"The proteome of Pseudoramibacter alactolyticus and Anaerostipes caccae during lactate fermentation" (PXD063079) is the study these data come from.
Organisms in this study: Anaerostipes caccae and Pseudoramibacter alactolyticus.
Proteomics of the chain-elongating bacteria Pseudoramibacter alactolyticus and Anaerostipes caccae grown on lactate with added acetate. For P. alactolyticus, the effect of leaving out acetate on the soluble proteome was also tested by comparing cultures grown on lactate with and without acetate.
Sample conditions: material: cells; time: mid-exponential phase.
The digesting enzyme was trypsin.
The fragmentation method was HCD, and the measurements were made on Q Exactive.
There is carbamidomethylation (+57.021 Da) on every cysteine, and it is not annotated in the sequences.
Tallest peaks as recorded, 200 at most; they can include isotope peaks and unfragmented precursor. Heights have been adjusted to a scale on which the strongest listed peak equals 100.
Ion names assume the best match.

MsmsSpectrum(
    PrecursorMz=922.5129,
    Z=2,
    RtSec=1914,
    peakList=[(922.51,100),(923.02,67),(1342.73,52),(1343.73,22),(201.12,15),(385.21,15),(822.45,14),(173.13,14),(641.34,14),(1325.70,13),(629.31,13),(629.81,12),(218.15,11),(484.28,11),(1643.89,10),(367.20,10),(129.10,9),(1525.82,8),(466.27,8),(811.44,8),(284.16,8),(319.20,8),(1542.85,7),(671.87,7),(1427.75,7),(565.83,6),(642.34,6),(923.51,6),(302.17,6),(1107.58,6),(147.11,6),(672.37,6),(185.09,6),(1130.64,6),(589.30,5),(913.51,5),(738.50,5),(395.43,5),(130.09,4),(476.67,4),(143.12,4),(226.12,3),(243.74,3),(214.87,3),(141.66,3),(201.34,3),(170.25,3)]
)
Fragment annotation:
  922.51 parent²⁺
  923.02 parent²⁺ M+1
  1342.73 y12
  1343.73 y12 M+1
  201.12 b2
  385.21 b4-H2O
  822.45 y15²⁺
  173.13 a2
  1325.70 y12-NH3
  218.15 y2
  484.28 b5-H2O
  1643.89 y15
  129.10 y1-H2O
  1525.82 b14
  284.16 b3-H2O
  319.20 y3
  1542.85 y14
  671.87 y12²⁺
  565.83 y10²⁺
  923.51 parent²⁺ M+2
  302.17 b3
  147.11 y1
  672.37 y12²⁺ M+1
  1130.64 y10
  913.51 parent-H2O²⁺
  130.09 y1-NH3
Best match: TVTTVPDDRLNVTLTAK - probable
Modified residues: none
Theoretical neutral mass: 1843.0051 Da
Explained intensity: 77%
Bond coverage: 7 of 16
Observed mass: 1843.011 Da